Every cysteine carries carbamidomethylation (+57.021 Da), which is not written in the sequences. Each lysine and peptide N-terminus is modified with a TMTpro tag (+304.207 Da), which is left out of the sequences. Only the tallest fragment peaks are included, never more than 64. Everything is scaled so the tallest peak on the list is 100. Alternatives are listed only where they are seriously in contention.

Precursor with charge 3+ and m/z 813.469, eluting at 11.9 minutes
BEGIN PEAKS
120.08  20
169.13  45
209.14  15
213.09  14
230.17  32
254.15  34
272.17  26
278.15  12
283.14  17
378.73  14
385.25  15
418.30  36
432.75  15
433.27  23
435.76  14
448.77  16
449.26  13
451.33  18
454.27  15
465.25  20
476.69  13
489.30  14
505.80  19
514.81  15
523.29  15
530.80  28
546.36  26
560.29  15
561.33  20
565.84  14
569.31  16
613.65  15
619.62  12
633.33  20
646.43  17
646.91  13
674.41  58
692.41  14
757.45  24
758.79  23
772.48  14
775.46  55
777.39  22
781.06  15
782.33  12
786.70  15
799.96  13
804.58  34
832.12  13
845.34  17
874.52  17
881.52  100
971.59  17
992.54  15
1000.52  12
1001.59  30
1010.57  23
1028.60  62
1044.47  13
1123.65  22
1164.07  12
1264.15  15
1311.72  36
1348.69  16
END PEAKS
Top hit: LGAQTPVGVSTLEPGQTLLPR
ID confidence: confident, 99%
Modifications: only the fixed ones | Share of listed intensity explained: 41% | Protein: FERM, ARHGEF and pleckstrin domain-containing protein 2 (FARP2, O94887) | Protein positions: 18-38 | Neutral mass: 2437.385 Da | Order not shown by the fragments: G2-A3, P6-V7, S10-T11, P14-L18, P20-R21
Annotation:
y2+: 272.17
y3+: 385.25
y8+: 881.52
y9+: 1010.57
y10+: 1123.65
y12+: 1311.72
b1+: 418.30
b3+: 546.36
b4+: 674.41
b5+: 775.46
b7+: 971.59
b8+: 1028.60
y8-NH3++: 432.75
y9-H2O+: 992.54
b5-H2O+: 757.45
PVG internal: 254.15
PGQ internal: 283.14

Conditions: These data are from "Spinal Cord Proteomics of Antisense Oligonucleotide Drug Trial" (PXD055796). The sample analysed here came from Homo sapiens. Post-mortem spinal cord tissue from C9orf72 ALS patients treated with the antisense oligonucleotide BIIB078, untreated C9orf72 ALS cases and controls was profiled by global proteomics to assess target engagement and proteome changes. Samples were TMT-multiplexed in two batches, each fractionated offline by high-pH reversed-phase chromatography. Sample conditions: run type: fraction series; material: spinal cord tissue; extract: high-pH reversed-phase peptide fraction; fraction: 06. Digested with trypsin. Acquisition: HCD on Orbitrap Astral.